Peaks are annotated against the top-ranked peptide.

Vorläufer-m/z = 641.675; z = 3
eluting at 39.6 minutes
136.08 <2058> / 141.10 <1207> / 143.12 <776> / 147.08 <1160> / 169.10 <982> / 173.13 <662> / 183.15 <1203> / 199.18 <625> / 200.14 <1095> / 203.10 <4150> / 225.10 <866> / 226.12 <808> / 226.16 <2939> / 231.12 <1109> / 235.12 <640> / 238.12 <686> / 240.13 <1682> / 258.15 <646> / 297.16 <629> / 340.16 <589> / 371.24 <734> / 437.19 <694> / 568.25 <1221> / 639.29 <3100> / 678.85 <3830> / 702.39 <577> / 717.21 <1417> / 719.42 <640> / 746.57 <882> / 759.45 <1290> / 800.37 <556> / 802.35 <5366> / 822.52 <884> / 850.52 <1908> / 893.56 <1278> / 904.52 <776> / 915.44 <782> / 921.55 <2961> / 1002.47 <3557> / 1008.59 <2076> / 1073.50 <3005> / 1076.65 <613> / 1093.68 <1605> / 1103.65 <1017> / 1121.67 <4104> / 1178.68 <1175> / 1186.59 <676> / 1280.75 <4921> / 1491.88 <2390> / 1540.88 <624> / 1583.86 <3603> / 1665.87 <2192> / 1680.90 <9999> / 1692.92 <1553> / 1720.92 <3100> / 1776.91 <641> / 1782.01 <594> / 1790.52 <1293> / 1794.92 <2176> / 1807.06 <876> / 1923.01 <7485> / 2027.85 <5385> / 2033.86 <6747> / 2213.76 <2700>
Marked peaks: y2 +PS = 203.10; y3 +H = 340.16; y5 +NN = 568.25; y6 +A = 639.29; y7 +Y = 802.35; y8 +L = 915.44; y9 +S = 1002.47; y10 +A = 1073.50; y11 +L = 1186.59; y15 = 1665.87; y16 +E = 1794.92; b2 +KE = 258.15; b7 = 850.52; b8 +A = 921.55; b9 +S = 1008.59; b10 +L = 1121.67; b14 = 1583.86; b15 +H = 1720.92; y16-H2O = 1776.91; b2-H2O = 240.13; b6-H2O = 719.42; b8-NH3 = 904.52; b10-H2O = 1103.65; a7 = 822.52; a8 = 893.56; a10 = 1093.68; a15 = 1692.92; p = 1923.01; internal HP = 235.12; internal ANNH = 437.19; immonium Y = 136.08
Candidate: KETLKHLASLYANNHPS
Confidence: 99%
Other contenders: none found
Intensity explained: 52%
Bond coverage: 11 of 16
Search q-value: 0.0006
Source protein: Carboxypeptidase D (CPD, O75976)
Residues: 1116-1132
Taxon: Homo sapiens
Neutral mass: 1922.003 Da
Order not shown by the fragments: T3-H6, P16-S17

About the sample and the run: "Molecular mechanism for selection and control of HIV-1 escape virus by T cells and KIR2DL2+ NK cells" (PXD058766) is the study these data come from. The study's record names Homo sapiens and Human immunodeficiency virus 1. Conditions of this sample: strain: CD4.221-C*12:02; material: B lymphoblastoid cells; treatment: HIV-1 NL4-3 PolV472A infection; genotype: virus Pol V472A mutant; time: 3 days post infection; extract: HLA class I peptides (W6/32 immunoprecipitation); fraction: even fraction pool. No protease digestion was performed before the peptides were measured. Mass spectrometer used: Q Exactive HF.